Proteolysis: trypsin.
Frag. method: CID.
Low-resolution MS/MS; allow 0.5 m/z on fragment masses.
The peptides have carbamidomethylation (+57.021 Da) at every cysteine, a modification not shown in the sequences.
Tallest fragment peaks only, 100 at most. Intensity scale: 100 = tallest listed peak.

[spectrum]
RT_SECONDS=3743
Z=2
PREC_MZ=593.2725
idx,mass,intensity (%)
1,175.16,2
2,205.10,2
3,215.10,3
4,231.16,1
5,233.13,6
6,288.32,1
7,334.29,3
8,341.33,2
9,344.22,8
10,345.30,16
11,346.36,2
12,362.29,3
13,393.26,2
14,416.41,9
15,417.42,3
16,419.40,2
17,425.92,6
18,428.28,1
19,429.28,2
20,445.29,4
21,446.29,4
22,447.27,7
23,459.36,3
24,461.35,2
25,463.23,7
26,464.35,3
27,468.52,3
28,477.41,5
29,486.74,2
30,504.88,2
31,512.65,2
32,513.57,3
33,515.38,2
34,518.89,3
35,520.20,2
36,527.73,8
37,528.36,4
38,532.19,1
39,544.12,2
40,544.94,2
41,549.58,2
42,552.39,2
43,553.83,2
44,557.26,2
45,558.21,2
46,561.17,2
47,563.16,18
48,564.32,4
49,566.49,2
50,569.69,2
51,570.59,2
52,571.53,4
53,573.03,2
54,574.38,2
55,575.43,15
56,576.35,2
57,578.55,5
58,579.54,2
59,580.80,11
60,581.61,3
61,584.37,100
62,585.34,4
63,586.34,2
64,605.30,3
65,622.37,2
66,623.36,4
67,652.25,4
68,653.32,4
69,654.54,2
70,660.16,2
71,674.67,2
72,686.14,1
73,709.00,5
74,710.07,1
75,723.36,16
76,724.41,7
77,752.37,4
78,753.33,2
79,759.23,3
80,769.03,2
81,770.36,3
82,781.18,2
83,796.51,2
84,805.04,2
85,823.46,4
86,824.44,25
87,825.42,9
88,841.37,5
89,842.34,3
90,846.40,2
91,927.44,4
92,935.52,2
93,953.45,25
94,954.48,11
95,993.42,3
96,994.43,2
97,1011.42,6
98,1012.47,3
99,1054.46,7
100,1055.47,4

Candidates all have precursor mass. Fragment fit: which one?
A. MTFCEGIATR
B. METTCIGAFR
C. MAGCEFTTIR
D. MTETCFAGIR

MTETCFAGIR, listed as D. Matched fragment ions of the b and y series: 7 for A, 11 for B, 7 for C and 18 for D.

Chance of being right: 99%
Peak identities: 345.30 y3 +GIR, 416.41 y4 +A, 723.36 y6 +CF, 824.44 y7 +T, 953.45 y8 +E, 1054.46 y9 +T, 527.73 y9 2+, 233.13 b2 +MT, 463.23 b4 +ET, 623.36 b5 +C, 770.36 b6 +F, 841.37 b7 +A, 1011.42 b9 +GI, 935.52 y8-H2O, 215.10 b2-H2O, 344.22 b3-H2O, 445.29 b4-H2O, 605.30 b5-H2O, 752.37 b6-H2O, 993.42 b9-H2O, 584.37 precursor-H2O 2+, 417.42 y4 isotope, 464.35 b4 isotope, 724.41 y6 isotope, 753.33 b6-H2O isotope, 825.42 y7 isotope, 842.34 b7 isotope, 954.48 y8 isotope, 994.43 b9-H2O isotope, 1012.47 b9 isotope, 1055.47 y9 isotope